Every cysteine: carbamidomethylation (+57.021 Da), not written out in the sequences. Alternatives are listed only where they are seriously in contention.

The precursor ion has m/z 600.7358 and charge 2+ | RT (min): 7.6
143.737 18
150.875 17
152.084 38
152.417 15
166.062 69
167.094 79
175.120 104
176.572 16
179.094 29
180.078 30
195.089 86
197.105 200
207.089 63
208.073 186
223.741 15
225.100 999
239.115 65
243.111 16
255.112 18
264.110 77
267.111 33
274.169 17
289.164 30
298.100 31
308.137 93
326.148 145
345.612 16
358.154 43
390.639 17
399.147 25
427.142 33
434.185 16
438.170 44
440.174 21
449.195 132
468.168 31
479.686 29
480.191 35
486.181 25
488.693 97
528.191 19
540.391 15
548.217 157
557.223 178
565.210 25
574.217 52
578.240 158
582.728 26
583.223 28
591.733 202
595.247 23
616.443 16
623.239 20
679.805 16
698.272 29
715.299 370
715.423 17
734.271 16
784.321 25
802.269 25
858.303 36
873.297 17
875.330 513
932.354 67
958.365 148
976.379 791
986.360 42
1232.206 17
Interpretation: SHTCHECNR (99%)
Mods: only the fixed ones
Chemical formula: C44H69N19O17S2
Monoisotopic mass: 1199.4560 Da
Share of listed intensity explained: 81%
Bonds covered: 8 of 8
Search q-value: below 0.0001
Observed mass: 1199.457 Da
Residues whose order the peaks leave open: none
Peaks accounted for: 175.120 y1; 197.105 a2; 207.089 b2-H2O; 225.100 b2; 239.115 internal HT; 267.111 internal HE; 289.164 y2; 298.100 internal CH; 308.137 b3-H2O; 326.148 b3; 358.154 y5++; 399.147 internal HTC; 427.142 internal CHE; 438.170 y6++; 449.195 y3; 468.168 b4-H2O; 479.686 y7-H2O++; 480.191 y7-H2O++ iso1; 486.181 b4; 488.693 y7++; 528.191 internal TCHE; 548.217 y8-H2O++; 557.223 y8++; 578.240 y4; 591.733 precursor-H2O++; 595.247 a5; 623.239 b5; 698.272 y5-NH3; 715.299 y5; 734.271 b6-H2O; 858.303 y6-NH3; 875.330 y6; 958.365 y7-H2O; 976.379 y7

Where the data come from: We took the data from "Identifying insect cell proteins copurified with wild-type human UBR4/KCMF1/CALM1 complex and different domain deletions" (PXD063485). Sample: Trichoplusia ni. Recorded for this sample: strain: High Five cells; material: purified recombinant human UBR4/KCMF1/CALM1 complex with copurified insect proteins; extract: HisTrap affinity and size-exclusion purification. Peptides were generated by digestion with trypsin. These are HCD spectra acquired on Orbitrap Exploris 480.